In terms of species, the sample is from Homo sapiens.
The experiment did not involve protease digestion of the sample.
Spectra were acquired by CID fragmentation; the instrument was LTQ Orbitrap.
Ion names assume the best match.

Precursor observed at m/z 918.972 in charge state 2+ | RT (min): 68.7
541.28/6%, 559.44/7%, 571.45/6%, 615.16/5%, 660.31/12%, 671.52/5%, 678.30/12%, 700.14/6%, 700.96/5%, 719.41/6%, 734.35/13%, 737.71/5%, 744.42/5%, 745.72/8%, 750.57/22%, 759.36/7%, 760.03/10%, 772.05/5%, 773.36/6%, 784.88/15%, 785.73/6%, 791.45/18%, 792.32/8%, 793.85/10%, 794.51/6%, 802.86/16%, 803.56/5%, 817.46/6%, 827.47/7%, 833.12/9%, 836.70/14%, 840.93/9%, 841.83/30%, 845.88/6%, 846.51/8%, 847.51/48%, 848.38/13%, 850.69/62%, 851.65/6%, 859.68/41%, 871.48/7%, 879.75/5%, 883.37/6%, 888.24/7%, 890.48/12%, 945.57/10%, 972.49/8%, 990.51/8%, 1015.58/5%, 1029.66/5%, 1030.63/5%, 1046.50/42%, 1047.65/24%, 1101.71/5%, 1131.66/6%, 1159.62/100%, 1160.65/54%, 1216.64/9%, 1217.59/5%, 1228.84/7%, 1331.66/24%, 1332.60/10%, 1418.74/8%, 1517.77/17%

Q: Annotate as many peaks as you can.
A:
y7-H2O: 660.31
b6: 734.35
y10-H2O: 972.49
y10: 990.51
b10: 1159.62
b11: 1216.64
b12: 1331.66
b14: 1517.77

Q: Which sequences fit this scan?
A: TPESRYLAQIGDSVSLT
Reliability: 0.99

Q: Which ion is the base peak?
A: Peak m/z 1159.62 -> b10: the first 10 residues (TPESRYLAQI), charge 1+.

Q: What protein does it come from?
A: Vascular cell adhesion protein 1 (VCAM1, P19320), residues 30 to 46.

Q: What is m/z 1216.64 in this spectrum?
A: That's b11 at m/z 1216.64, in other words the first 11 residues (TPESRYLAQIG), charge 1+.

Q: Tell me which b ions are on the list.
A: b6, b10, b11, b12 and b14.